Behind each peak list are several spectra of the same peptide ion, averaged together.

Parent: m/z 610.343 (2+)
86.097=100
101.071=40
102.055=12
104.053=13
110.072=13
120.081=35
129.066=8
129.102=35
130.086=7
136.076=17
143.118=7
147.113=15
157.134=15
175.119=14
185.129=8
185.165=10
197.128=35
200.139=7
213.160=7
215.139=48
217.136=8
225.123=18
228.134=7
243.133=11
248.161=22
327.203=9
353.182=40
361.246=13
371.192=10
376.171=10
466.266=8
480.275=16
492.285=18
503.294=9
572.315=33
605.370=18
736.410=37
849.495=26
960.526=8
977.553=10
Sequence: ELQIMLMITK, probability 99%
PTMs: none
Molecular formula: C54H98N12O15S2
Monoisotopic mass: 1218.6716 Da
Explained intensity: 69%
Bonds covered: 8 of 9
Protein: Response regulator UvrY (uvrY, P0AED5)
Location: 154-163
Organism: Escherichia coli
Interpreted peaks: 86.10 imm(L/I); 101.07 imm(Q); 102.06 a1; 104.05 imm(M); 129.10 y1-H2O; 130.09 y1-NH3; 147.11 y1; 215.14 a2; 225.12 b2-H2O; 243.13 b2; 248.16 y2; 353.18 b3-H2O; 361.25 y3; 371.19 b3; 376.17 MLM internal; 466.27 b4-H2O; 480.28 y8-H2O(2+); 492.29 y4; 605.37 y5; 736.41 y6; 849.50 y7; 960.53 y8-NH3; 977.55 y8

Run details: Source organism: Escherichia coli. Spectra were acquired by HCD fragmentation.